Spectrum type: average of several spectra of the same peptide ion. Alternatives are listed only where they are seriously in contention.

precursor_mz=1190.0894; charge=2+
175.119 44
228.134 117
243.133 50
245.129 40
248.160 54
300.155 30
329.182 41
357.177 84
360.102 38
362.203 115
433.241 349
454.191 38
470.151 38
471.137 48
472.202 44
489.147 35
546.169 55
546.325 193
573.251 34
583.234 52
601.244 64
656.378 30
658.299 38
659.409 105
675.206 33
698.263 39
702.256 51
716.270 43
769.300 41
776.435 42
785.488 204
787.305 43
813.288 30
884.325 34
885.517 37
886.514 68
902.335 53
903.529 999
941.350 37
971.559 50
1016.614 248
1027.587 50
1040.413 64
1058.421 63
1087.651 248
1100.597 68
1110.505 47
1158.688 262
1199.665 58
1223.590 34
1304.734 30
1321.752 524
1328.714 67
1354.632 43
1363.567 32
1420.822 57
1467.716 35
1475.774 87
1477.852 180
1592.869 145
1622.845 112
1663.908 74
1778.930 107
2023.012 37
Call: GGLEN(+0.98)EDADGVYAALPFLIANTK (very strong)
Modified residues: deamidation on N5
Molecular formula: C106H163N25O37
Explained intensity: 79%
Bond coverage: 18 of 22
Taxon: Escherichia coli
Matched peaks:
y2 248.160
y3 362.203
y4 433.241
y5 546.325
y6 659.409
y8 903.529
y9 1016.614
y10 1087.651
y11 1158.688
y12 1321.752
y13 1420.822
y14 1477.852
y15 1592.869
y16 1663.908
y17 1778.930
y19 2023.012
b3 228.134
b4 357.177
b5 472.202
b6 601.244
b7 716.270
b8 787.305
b9 902.335
b11 1058.421
b14 1363.567
y8-H2O 885.517
y12-NH3 1304.734
b5-H2O 454.191
b6-H2O 583.234
b7-H2O 698.263
b8-H2O 769.300
b9-H2O 884.325
b10-H2O 941.350
b11-H2O 1040.413
a4 329.182
a6 573.251
internal-LE 243.133
internal-PF 245.129
internal-GLE 300.155
internal-N(+0.98)ED 360.102
internal-EN(+0.98)ED 489.147
internal-PFLIAN 656.378

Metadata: The sample was prepared from Escherichia coli. The peptide ions were fragmented by HCD.